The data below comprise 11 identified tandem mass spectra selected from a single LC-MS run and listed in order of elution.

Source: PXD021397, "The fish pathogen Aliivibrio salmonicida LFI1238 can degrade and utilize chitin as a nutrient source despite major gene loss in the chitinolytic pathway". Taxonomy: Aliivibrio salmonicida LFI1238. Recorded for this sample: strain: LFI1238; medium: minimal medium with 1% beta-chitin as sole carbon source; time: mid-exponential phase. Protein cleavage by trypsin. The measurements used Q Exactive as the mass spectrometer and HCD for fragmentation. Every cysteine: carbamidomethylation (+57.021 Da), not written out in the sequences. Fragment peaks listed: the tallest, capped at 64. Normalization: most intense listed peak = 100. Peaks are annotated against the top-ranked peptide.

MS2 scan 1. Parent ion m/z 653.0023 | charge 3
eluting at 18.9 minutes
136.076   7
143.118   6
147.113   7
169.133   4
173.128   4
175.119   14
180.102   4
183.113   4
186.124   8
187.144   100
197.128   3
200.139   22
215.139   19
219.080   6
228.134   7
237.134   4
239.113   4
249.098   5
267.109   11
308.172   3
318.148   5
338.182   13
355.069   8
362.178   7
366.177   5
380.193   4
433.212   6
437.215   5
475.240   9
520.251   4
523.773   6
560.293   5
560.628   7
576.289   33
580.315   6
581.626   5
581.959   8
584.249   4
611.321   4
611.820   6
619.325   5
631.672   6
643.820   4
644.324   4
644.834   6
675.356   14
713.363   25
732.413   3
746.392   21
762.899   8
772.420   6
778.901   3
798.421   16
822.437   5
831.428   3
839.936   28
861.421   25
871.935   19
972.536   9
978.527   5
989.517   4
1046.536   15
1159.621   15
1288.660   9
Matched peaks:
136.076  Y immonium
175.119  y1
186.124  GK internal
187.144  a2
197.128  b2-H2O
215.139  b2
219.080  M[Oxidation]A internal
237.134  VH internal
239.113  TH internal
249.098  HE-H2O internal
267.109  HE internal
308.172  AVH internal
318.148  M[Oxidation]AV internal
338.182  y2
362.178  b3
366.177  VHE internal
380.193  HEL internal
433.212  b4
437.215  AVHE internal
475.240  y3
523.773  y9 2+
576.289  y4
580.315  y10 2+
581.626  y15 3+
581.959  y15 3+ isotope
631.672  prec-CH4SO 3+
644.834  y11 2+
675.356  y5
713.363  y12 2+
746.392  y6
762.899  y13 2+
798.421  y14 2+
839.936  y15-CH4SO 2+
861.421  y7
871.935  y15 2+
989.517  y8
1046.536  y9
1159.621  y10
1288.660  y11
ID: TLM[Oxidation]AVHELGKDAVTHYR
Estimated confidence: almost certain, 99%
Molecular formula: C85H137N25O26S; Bond coverage: 15 of 16

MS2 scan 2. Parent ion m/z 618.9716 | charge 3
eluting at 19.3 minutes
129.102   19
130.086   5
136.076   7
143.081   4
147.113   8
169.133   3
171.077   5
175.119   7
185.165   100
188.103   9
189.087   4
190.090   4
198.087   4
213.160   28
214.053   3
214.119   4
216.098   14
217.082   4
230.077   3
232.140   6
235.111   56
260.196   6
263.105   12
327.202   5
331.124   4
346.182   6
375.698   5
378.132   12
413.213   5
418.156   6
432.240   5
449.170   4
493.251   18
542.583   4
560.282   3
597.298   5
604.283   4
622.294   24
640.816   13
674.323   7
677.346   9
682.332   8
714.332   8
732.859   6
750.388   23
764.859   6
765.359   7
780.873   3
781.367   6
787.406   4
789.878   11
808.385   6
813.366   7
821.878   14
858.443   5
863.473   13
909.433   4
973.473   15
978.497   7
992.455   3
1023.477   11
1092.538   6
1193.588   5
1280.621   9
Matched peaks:
171.077  ST-H2O internal
175.119  y1
185.165  a2
188.103  NT-CO internal
189.087  ST internal
198.087  NT-H2O internal
213.160  b2
214.119  VN internal
216.098  NT internal
230.077  ND internal
232.140  y2
327.202  b3
331.124  TND internal
346.182  y3
375.698  y6 2+
418.156  STND internal
432.240  y7 2+
493.251  y4
597.298  y10 2+
604.283  y5-H2O
622.294  y5
640.816  y11 2+
682.332  y12-CH4SO 2+
714.332  y12 2+
732.859  y13-CH4SO 2+
750.388  y6
764.859  y13 2+
765.359  y13 2+ isotope
789.878  y14-CH4SO 2+
813.366  y14-NH3 2+
821.878  y14 2+
863.473  y7
978.497  y8
1092.538  y9
1193.588  y10
1280.621  y11
ID: LVNTM[Oxidation]STNDIKEFNGR
Estimated confidence: almost certain, 99%
Molecular formula: C77H127N23O28S; Bond coverage: 14 of 15

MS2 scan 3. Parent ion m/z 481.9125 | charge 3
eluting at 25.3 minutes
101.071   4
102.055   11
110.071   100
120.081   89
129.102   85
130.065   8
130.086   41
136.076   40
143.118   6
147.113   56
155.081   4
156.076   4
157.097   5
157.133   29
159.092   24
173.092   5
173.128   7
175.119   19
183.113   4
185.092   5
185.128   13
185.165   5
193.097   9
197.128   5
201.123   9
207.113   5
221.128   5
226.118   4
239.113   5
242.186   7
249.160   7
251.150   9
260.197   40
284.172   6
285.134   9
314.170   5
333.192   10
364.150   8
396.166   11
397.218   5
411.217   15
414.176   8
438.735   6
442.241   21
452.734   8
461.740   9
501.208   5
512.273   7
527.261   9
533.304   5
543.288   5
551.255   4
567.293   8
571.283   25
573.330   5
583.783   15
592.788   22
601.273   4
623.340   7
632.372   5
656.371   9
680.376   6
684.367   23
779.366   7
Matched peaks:
120.081  F immonium
129.102  y1-H2O
130.086  y1-NH3
136.076  Y immonium
147.113  y1
159.092  W immonium
226.118  b2-H2O
333.192  y2
567.293  y4
680.376  y5
ID: KDNDKYLSFWK
Estimated confidence: highly likely, 90%
Molecular formula: C68H98N16O19; Bond coverage: 4 of 10

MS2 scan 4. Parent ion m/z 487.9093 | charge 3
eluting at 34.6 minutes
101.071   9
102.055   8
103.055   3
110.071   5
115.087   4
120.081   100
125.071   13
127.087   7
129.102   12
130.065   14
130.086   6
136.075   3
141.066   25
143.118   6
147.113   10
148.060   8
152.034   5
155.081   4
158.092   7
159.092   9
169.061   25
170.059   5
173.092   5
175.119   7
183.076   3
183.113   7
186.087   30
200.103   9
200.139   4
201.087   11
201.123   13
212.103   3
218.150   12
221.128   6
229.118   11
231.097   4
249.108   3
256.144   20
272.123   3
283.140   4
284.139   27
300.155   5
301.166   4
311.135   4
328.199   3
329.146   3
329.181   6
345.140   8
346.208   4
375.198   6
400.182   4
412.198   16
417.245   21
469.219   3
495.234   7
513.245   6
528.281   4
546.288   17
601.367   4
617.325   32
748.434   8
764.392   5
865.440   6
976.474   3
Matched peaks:
101.071  Q immonium
102.055  E immonium
120.081  F immonium
129.102  y1-H2O
130.086  y1-NH3
147.113  y1
158.092  a2
159.092  W immonium
169.061  b2-NH3
173.092  AE-CO internal
183.076  AE-H2O internal
186.087  b2
200.103  AQ internal
200.139  y2-H2O
201.087  AE internal
201.123  y2-NH3
212.103  NP internal
218.150  y2
256.144  PW-CO internal
272.123  AEA internal
283.140  b3
284.139  PW internal
311.135  EAQ-H2O internal
328.199  y3-H2O
329.146  EAQ internal
329.181  y3-NH3
346.208  y3
400.182  AEAQ internal
412.198  PWQ internal
417.245  y4
469.219  b4
513.245  PWQT internal
528.281  y5-H2O
546.288  y5
617.325  y6
764.392  y7
865.440  y8
976.474  y9-NH3
ID: ANPWQTFAEAQAK
Estimated confidence: almost certain, 99%
Molecular formula: C66H96N18O20; Bond coverage: 11 of 12

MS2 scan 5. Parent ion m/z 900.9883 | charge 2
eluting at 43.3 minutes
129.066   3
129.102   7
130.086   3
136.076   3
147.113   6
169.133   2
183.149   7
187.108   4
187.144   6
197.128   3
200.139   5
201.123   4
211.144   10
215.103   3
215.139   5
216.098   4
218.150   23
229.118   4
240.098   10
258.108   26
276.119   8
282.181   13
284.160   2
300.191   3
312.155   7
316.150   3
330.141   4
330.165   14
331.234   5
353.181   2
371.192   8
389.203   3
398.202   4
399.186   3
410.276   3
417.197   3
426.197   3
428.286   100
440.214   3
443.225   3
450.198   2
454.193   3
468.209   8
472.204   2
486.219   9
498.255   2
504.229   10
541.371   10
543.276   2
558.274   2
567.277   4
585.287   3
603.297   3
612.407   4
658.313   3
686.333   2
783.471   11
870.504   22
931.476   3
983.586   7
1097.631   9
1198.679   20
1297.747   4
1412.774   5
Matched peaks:
129.102  y1-H2O
130.086  y1-NH3
147.113  y1
183.149  LP-CO internal
187.108  DV-CO internal
187.144  TL-CO internal
197.128  TL-H2O internal
200.139  y2-H2O
201.123  y2-NH3
211.144  LP internal
215.103  DV internal
215.139  TL internal
216.098  TN internal
218.150  y2
229.118  LD internal
258.108  b3-H2O
276.119  b3
282.181  ALP internal
312.155  TLD-H2O internal
316.150  DVT internal
330.141  SGNA internal
330.165  TLD internal
331.234  y3
371.192  b4-H2O
389.203  b4
410.276  y4-H2O
417.197  STLD internal
428.286  y4
486.219  b5-H2O
504.229  b5
541.371  y5
585.287  b6-H2O
603.297  b6
612.407  y6
686.333  b7-H2O
783.471  y8
870.504  y9
931.476  b9
983.586  y10
1097.631  y11
1198.679  y12
1297.747  y13
1412.774  y14
ID: SSTLDVTNLSGNALPLAK
Estimated confidence: almost certain, 99%
Molecular formula: C77H133N21O28; Bond coverage: 14 of 17

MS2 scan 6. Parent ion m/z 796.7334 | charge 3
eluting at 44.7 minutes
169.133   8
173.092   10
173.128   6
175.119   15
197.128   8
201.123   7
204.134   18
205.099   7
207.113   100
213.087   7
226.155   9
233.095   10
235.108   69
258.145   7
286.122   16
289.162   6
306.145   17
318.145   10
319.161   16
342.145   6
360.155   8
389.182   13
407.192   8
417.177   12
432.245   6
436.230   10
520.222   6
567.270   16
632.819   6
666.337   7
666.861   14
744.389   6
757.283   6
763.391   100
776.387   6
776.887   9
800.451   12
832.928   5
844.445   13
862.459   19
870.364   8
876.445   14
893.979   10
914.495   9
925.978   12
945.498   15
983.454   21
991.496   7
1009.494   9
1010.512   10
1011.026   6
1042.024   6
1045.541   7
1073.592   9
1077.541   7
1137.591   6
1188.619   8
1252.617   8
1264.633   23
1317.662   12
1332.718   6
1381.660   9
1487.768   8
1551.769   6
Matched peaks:
169.133  VP-CO internal
173.092  AT internal
173.128  SL-CO internal
175.119  y1
197.128  VP internal
201.123  SL internal
205.099  TM-CO internal
207.113  a2
233.095  TM internal
235.108  b2
258.145  SLG internal
289.162  y2
306.145  b3
318.145  MVS internal
389.182  b4-H2O
407.192  b4
436.230  y3
520.222  b5-H2O
567.270  y4
666.337  y5
744.389  y13-CH4SO 2+
763.391  y6
776.387  y13 2+
776.887  y13 2+ isotope
832.928  y14 2+
844.445  y15-CH4SO 2+
862.459  y7
876.445  y15 2+
893.979  y16-CH4SO 2+
925.978  y16 2+
945.498  y8-CH4SO
991.496  y17 2+
1009.494  y8
1042.024  y18 2+
1045.541  y19-CH4SO 2+
1073.592  y9-CH4SO
1077.541  y19 2+
1137.591  y9
1188.619  y10-CH4SO
1252.617  y10
1317.662  y11-CH4SO
1381.660  y11
1487.768  y13-CH4SO
1551.769  y13
ID: AYATMVSLGIEDKM[Oxidation]VPVMFNR
Estimated confidence: almost certain, 99%
Molecular formula: C105H170N26O31S3; Bond coverage: 18 of 20

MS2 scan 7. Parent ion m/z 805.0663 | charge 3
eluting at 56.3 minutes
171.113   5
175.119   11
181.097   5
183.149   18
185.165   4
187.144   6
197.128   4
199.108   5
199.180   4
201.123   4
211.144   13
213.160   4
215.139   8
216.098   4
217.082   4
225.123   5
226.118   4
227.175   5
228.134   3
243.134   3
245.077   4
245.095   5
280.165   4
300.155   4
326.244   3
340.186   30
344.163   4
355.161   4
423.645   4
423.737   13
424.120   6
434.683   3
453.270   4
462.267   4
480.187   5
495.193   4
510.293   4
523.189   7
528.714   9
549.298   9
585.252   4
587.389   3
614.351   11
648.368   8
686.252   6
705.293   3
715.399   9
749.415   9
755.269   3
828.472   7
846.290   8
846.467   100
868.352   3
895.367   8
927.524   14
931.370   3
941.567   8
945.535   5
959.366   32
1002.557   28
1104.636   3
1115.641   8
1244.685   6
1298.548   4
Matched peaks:
171.113  LG internal
175.119  y1
181.097  PT-H2O internal
183.149  LP-CO internal
197.128  VP internal
199.108  PT internal
201.123  TV internal
211.144  LP internal
215.139  IE-CO internal
225.123  IE-H2O internal
243.134  IE internal
300.155  ELG internal
340.186  PIE internal
423.737  y8 2+
424.120  b3
453.270  LPIE internal
462.267  y4
495.193  a4
510.293  PIELG internal
523.189  b4
549.298  y5
648.368  y6
686.252  b5
749.415  y7
846.290  b6
846.467  y8
895.367  b7-CH4SO
927.524  y9-H2O
931.370  a7
945.535  y9
959.366  b7
1002.557  y10
1115.641  y11
1244.685  y12
1298.548  b10
ID: M[Oxidation]EM[Oxidation]VYCLPIELGVPTVSSSLR
Estimated confidence: almost certain, 99%
Molecular formula: C104H173N25O34S3; Bond coverage: 15 of 20

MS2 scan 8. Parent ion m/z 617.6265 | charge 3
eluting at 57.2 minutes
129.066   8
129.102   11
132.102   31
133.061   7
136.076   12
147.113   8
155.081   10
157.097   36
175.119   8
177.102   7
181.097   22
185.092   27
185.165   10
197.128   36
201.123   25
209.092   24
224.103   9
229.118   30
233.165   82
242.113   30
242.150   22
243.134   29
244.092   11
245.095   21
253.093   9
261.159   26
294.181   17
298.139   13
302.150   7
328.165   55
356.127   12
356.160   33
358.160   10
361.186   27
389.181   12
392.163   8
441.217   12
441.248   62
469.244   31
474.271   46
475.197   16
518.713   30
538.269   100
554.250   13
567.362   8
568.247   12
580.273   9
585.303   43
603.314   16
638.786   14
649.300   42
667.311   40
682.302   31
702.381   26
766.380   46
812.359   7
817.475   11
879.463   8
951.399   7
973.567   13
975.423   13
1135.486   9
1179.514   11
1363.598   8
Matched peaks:
132.102  y1
136.076  Y immonium
157.097  a2
185.092  b2
224.103  b3-H2O
242.113  b3
242.150  y2-H2O
243.134  y2-NH3
302.150  PGF internal
358.160  y3-NH3
361.186  a4
389.181  b4
518.713  b9 2+
568.247  b10 2+
682.302  b12 2+
1135.486  b10
1363.598  b12
ID: SPGFYTMHDVLDLDQI
Estimated confidence: highly likely, 90%
Molecular formula: C83H123N19O27S; Bond coverage: 7 of 15

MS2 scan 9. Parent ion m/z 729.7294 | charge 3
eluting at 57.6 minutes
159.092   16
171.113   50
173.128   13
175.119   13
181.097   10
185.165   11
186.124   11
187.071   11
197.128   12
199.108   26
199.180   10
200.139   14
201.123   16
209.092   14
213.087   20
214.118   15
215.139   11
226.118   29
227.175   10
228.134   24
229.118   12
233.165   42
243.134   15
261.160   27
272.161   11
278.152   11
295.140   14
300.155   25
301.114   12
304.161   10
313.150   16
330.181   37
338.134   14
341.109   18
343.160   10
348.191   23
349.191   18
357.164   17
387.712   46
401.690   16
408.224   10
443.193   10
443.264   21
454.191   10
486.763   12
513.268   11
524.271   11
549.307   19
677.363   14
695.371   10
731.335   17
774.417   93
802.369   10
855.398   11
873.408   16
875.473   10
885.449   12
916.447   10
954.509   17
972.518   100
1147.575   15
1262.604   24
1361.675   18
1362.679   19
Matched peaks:
233.165  a2
261.160  b2
272.161  SIA internal
278.152  y2
295.140  PQS-H2O internal
300.155  EGL internal
313.150  PQS internal
330.181  b3-H2O
343.160  NVE internal
348.191  b3
349.191  y3
387.712  y7 2+
443.264  b4-H2O
486.763  y9 2+
549.307  y5
677.363  y6
774.417  y7
954.509  y9-H2O
972.518  y9
ID: LFSIINVEGLEPTPQSIAMK
Estimated confidence: highly likely, 90%
Molecular formula: C99H163N23O30S; Bond coverage: 8 of 19
Further peaks fit a co-eluting peptide: QAPDFTAAAVLGNGEIVDSFNFKEFTK [z=4] - y4 524.271, b7 731.335, b8 802.369, b9 873.408, y9 1147.575, y10 1262.604, y11 1361.675

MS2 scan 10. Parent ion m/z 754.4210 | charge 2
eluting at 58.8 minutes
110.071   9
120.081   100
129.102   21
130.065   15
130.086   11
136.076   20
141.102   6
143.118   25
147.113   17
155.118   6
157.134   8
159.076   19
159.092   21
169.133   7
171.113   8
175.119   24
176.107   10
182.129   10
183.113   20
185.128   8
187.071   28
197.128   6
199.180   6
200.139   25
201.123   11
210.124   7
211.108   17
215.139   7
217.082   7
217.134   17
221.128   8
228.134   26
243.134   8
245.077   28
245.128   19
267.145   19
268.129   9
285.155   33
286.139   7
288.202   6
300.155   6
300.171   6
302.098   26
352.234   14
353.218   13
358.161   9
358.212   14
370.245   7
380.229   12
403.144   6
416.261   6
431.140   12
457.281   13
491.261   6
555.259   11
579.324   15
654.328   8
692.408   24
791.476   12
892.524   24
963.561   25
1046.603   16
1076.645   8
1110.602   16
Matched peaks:
120.081  F immonium
129.102  y1-H2O
130.086  y1-NH3
147.113  y1
200.139  a2
210.124  b2-H2O
211.108  b2-NH3
228.134  b2
267.145  b3-H2O
268.129  b3-NH3
285.155  b3
358.212  IPF internal
380.229  b4-H2O
457.281  PFIV internal
491.261  y4-CH4SO
555.259  y4
654.328  y5
1046.603  y9-CH4SO
1110.602  y9
ID: QVGIPFIVVFM[Oxidation]NK
Estimated confidence: almost certain, 99%
Molecular formula: C72H114N16O17S; Bond coverage: 6 of 12
Further peaks fit a co-eluting peptide: DADELATVLYQLR [z=2] - y1 175.119, b2 187.071, y2 288.202, b3 302.098, y3 416.261, b4 431.140, y4 579.324, y5 692.408, y6 791.476, y7 892.524, y8 963.561, y9 1076.645

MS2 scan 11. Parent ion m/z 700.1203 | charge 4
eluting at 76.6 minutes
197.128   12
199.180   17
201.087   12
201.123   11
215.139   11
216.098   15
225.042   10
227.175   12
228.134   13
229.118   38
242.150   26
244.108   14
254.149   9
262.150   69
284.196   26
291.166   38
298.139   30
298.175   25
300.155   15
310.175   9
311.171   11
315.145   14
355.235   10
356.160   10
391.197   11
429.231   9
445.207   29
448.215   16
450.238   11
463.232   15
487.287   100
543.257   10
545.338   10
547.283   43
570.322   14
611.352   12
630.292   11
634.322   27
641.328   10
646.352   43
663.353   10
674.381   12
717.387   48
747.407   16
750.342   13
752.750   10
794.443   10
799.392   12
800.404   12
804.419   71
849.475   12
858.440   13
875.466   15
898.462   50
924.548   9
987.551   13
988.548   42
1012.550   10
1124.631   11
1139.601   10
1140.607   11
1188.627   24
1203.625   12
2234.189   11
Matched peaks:
242.150  IAG internal
254.149  PVG internal
284.196  VIA internal
291.166  y3
298.139  PAE internal
298.175  PVT internal
300.155  VEA internal
315.145  AGW internal
355.235  LQL internal
429.231  y8-H2O 2+
445.207  PAEF internal
487.287  y5
570.322  y6-CH4SO
630.292  b6
634.322  y6
641.328  PAEFPV internal
747.407  y7
858.440  y8-NH3
875.466  y8
924.548  y9-CH4SO
988.548  y9
1124.631  y11-CH4SO
1188.627  y11
ID: GQPAEFPVTGVIAGWVEALQLM[Oxidation]PVGSK
Estimated confidence: highly likely, 90%
Molecular formula: C128H201N31O37S; Bond coverage: 8 of 26